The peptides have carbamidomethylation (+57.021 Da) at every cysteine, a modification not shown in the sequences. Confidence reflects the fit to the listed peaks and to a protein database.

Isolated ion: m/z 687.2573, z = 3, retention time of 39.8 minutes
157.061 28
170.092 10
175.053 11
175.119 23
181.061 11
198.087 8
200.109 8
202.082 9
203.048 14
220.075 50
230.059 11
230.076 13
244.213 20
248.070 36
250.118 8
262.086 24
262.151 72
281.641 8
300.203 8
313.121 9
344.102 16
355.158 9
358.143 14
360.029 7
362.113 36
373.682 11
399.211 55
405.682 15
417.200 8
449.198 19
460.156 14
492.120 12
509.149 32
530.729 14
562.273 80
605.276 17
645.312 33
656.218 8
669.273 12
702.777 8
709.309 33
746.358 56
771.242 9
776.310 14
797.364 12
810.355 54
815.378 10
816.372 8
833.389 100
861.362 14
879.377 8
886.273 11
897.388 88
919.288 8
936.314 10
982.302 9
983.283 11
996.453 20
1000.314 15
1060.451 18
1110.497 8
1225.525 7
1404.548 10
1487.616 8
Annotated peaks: y1 = 175.119; y2 = 262.151; y3 = 399.211; y3++ = 200.109; y4 = 562.273; y4++ = 281.641; y5 = 709.309; y5++ = 355.158; y6 = 810.355; y6++ = 405.682; y7 = 897.388; y7++ = 449.198; y8 = 1060.451; y8++ = 530.729; y11 = 1404.548; y11++ = 702.777; y12++ = 776.310; b2 = 248.070; b3 = 362.113; b4 = 509.149; b5 = 656.218; b6 = 771.242; b7 = 886.273; b8 = 1000.314; y5-CH4SO = 645.312; y6-CH4SO = 746.358; y6-CH4SO++ = 373.682; y7-CH4SO = 833.389; y7-H2O = 879.377; y7-CH4SO++ = 417.200; y8-CH4SO = 996.453; y9-CH4SO = 1110.497; y10-CH4SO = 1225.525; y12-CH4SO = 1487.616; b2-H2O = 230.059; b3-H2O = 344.102; b4-NH3 = 492.120; b8-CH4SO = 936.314; b8-H2O = 982.302; b8-NH3 = 983.283; a2 = 220.075; internal-SN = 202.082; internal-DN = 230.076; internal-NM(ox) = 262.086
Best match: CSNM(ox)FDDNYSTM(ox)YHSR, probability 99%
Formula: C83H118N24O32S3
Monoisotopic mass: 2058.7506 Da
Precursor error: -0.3 ppm
Explained intensity: 82%
Source protein: Antigenic protein P1 (EHI_015380, P20302)
Protein positions: 873-888
Protein's organism: Entamoeba histolytica
Stretches of unproven order: C1-S2

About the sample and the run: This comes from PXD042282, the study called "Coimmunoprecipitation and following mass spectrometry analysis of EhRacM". The sample under study is from Entamoeba histolytica HM-1:IMSS. Conditions of this sample: strain: HM-1:IMSS; material: trophozoites; genotype: HA-EhRacM overexpression; treatment: DSP crosslinking; medium: BIS medium; extract: anti-HA co-immunoprecipitation eluate. Digestion enzyme: trypsin. Acquisition was done on Orbitrap Fusion Lumos.